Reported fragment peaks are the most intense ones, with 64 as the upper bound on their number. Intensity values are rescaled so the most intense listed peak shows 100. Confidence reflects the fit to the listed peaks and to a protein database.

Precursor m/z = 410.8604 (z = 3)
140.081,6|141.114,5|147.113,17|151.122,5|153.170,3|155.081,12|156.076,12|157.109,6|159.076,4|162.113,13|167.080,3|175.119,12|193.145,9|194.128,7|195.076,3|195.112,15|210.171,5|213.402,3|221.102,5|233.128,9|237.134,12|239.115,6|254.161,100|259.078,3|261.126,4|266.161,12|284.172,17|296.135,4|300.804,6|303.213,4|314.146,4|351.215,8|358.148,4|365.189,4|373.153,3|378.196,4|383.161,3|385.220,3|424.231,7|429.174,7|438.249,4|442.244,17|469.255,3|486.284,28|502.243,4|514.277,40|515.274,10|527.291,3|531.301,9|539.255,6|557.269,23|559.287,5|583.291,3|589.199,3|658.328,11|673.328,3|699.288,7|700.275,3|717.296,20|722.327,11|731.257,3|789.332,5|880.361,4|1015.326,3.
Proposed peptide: RPPYC[Carbamidomethyl]DGTHK (prob. 99%)
PTMs: carbamidomethylation on C5
Identified fragments: 147.113 y1 | 159.076 int GT | 195.112 int PP | 221.102 int TH-H2O | 233.128 int PY-CO | 237.134 b2-NH3 | 239.115 int TH | 254.161 b2 | 261.126 int PY | 266.161 y2-H2O | 284.172 y2 | 296.135 int GTH | 351.215 b3 | 385.220 y3 | 424.231 y4-H2O | 442.244 y4 | 486.284 a4 | 514.277 b4 | 539.255 y5-H2O | 557.269 y5 | 699.288 y6-H2O | 700.275 y6-NH3 | 717.296 y6 | 789.332 b6 | 880.361 y7

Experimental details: This one is from Rattus norvegicus. Recorded for this sample: strain: Sprague-Dawley; material: liver; treatment: none (standard diet alone); dose: 0 mg/kg body weight; medium: standard diet; time: 12 weeks. The peptides result from digestion with trypsin. Fragmentation: HCD; instrument: Q Exactive.